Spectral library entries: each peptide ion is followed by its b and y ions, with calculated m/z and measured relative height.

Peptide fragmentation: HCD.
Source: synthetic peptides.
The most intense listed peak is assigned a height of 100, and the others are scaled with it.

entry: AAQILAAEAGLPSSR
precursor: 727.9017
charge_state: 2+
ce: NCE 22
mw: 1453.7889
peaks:
* 143.081=2.0 (b2+)
* 175.119=1.0 (y1+)
* 262.151=2.0 (y2+)
* 271.140=23.0 (b3+)
* 349.183=2.0 (y3+)
* 384.224=27.0 (b4+)
* 446.236=100.0 (y4+)
* 497.308=29.0 (b5+)
* 559.320=20.0 (y5+)
* 568.345=28.0 (b6+)
* 616.341=53.0 (y6+)
* 639.382=20.0 (b7+)
* 656.865=7.0 (y13++)
* 687.378=30.0 (y7+)
* 768.425=22.0 (b8+)
* 816.421=31.0 (y8+)
* 839.462=26.0 (b9+)
* 887.458=44.0 (y9+)
* 896.484=26.0 (b10+)
* 958.495=52.0 (y10+)
* 1009.568=27.0 (b11+)
* 1071.579=27.0 (y11+)
* 1184.663=8.0 (y12+)

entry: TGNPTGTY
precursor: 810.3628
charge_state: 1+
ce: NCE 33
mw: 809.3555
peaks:
* 159.076=14.0 (b2+)
* 182.081=11.0 (y1+)
* 273.119=40.0 (b3+)
* 283.129=10.0 (y2+)
* 340.150=6.0 (y3+)
* 370.172=10.0 (b4+)
* 441.198=9.0 (y4+)
* 471.220=9.0 (b5+)
* 528.241=9.0 (b6+)
* 538.251=100.0 (y5+)
* 629.289=8.0 (b7+)
* 652.294=4.0 (y6+)

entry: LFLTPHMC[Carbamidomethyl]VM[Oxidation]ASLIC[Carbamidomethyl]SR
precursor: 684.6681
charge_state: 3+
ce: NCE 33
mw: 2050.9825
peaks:
* 175.119=22.0 (y1+)
* 261.160=80.0 (b2+)
* 374.244=4.0 (b3+)
* 422.182=32.0 (y3+)
* 475.292=4.0 (b4+)
* 535.266=48.0 (y4+)
* 648.350=27.0 (y5+)
* 735.382=43.0 (y6+)
* 740.830=57.0 (y12++)
* 789.356=100.0 (y13++)
* 806.419=41.0 (y7+)
* 839.880=15.0 (y14++)
* 896.422=25.0 (y15++)
* 953.454=24.0 (y8+)
* 969.956=6.0 (y16++)
* 1052.523=10.0 (y9+)
* 1212.553=23.0 (y10+)
* 1343.594=22.0 (y11+)

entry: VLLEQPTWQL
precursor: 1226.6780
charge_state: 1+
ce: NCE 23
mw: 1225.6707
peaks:
* 446.240=2.0 (y3+)
* 455.286=2.0 (b4+)
* 583.345=10.0 (b5+)
* 644.340=100.0 (y5+)
* 680.398=3.0 (b6+)
* 772.399=15.0 (y6+)
* 781.445=11.0 (b7+)
* 901.441=4.0 (y7+)
* 967.525=44.0 (b8+)
* 1014.525=7.0 (y8+)
* 1095.583=40.0 (b9+)

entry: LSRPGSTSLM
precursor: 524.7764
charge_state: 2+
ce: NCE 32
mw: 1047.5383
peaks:
* 150.058=77.0 (y1+)
* 201.123=8.0 (b2+)
* 263.142=24.0 (y2+)
* 299.669=1.0 (b6++)
* 350.193=3.0 (b7++)
* 357.224=16.0 (b3+)
* 393.709=13.0 (b8++)
* 450.251=9.0 (b9++)
* 511.299=2.0 (b5+)
* 538.254=1.0 (y5+)
* 598.331=6.0 (b6+)
* 692.328=4.0 (y7+)
* 699.378=16.0 (b7+)
* 786.410=100.0 (b8+)
* 848.429=4.0 (y8+)
* 899.495=51.0 (b9+)
* 935.461=6.0 (y9+)

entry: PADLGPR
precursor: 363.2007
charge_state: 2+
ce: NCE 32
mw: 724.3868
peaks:
* 169.097=29.0 (b2+)
* 175.119=59.0 (y1+)
* 272.172=15.0 (y2+)
* 284.124=21.0 (b3+)
* 329.193=25.0 (y3+)
* 442.277=100.0 (y4+)
* 557.304=49.0 (y5+)
* 628.341=90.0 (y6+)

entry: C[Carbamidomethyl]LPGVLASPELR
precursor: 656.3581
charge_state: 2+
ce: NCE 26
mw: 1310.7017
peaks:
* 175.119=2.0 (y1+)
* 274.122=22.0 (b2+)
* 288.203=2.0 (y2+)
* 428.196=2.0 (b4+)
* 514.298=7.0 (y4+)
* 519.801=100.0 (y10++)
* 527.265=6.0 (b5+)
* 601.330=14.0 (y5+)
* 640.349=2.0 (b6+)
* 672.367=19.0 (y6+)
* 711.386=2.0 (b7+)
* 785.452=25.0 (y7+)
* 884.520=3.0 (y8+)
* 941.541=7.0 (y9+)
* 1038.594=71.0 (y10+)

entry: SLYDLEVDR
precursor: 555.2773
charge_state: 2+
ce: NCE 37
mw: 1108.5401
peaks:
* 175.119=52.0 (y1+)
* 201.123=37.0 (b2+)
* 290.146=7.0 (y2+)
* 364.187=3.0 (b3+)
* 389.214=27.0 (y3+)
* 479.214=1.0 (b4+)
* 518.257=32.0 (y4+)
* 631.341=93.0 (y5+)
* 746.368=75.0 (y6+)
* 909.431=100.0 (y7+)

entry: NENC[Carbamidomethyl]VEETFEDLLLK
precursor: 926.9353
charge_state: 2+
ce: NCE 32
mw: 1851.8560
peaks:
* 147.113=23.0 (y1+)
* 244.093=97.0 (b2+)
* 260.197=36.0 (y2+)
* 358.136=44.0 (b3+)
* 373.281=30.0 (y3+)
* 486.365=31.0 (y4+)
* 518.166=47.0 (b4+)
* 601.392=27.0 (y5+)
* 617.235=7.0 (b5+)
* 730.435=19.0 (y6+)
* 746.277=4.0 (b6+)
* 805.393=2.0 (y13++)
* 875.320=3.0 (b7+)
* 877.503=30.0 (y7+)
* 976.368=2.0 (b8+)
* 978.551=47.0 (y8+)
* 1107.593=45.0 (y9+)
* 1123.436=2.0 (b9+)
* 1236.636=100.0 (y10+)
* 1335.704=41.0 (y11+)
* 1495.735=18.0 (y12+)
* 1609.778=11.0 (y13+)

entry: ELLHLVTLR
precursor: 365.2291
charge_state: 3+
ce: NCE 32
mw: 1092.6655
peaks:
* 175.119=49.0 (y1+)
* 195.129=2.0 (y3++)
* 243.134=1.0 (b2+)
* 288.203=28.0 (y2+)
* 369.735=58.0 (y6++)
* 389.251=100.0 (y3+)
* 426.277=8.0 (y7++)
* 488.319=55.0 (y4+)
* 493.277=1.0 (b4+)
* 601.403=78.0 (y5+)
* 738.462=6.0 (y6+)

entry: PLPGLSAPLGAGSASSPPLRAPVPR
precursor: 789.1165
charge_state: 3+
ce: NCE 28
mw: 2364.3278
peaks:
* 211.144=14.0 (b2+)
* 365.218=3.5 (b4+)
* 478.302=3.5 (b5+)
* 565.334=1.2 (b6+)
* 636.372=3.5 (b7+)
* 696.391=5.8 (y14++)
* 731.910=3.5 (y15++)
* 760.421=11.6 (y16++)
* 816.963=4.7 (y17++)
* 865.489=100.0 (y18++)
* 901.008=17.4 (y19++)
* 944.524=33.7 (y20++)
* 1001.066=5.8 (y21++)
* 1029.576=10.5 (y22++)
* 1078.103=45.3 (y23++)

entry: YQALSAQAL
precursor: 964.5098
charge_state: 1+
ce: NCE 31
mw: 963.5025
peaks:
* 132.102=4.0 (y1+)
* 292.129=69.0 (b2+)
* 331.198=9.0 (y3+)
* 363.166=100.0 (b3+)
* 402.235=1.0 (y4+)
* 476.250=11.0 (b4+)
* 489.267=2.0 (y5+)
* 563.282=6.0 (b5+)
* 602.351=2.0 (y6+)
* 634.320=9.0 (b6+)
* 762.378=5.0 (b7+)
* 833.415=5.0 (b8+)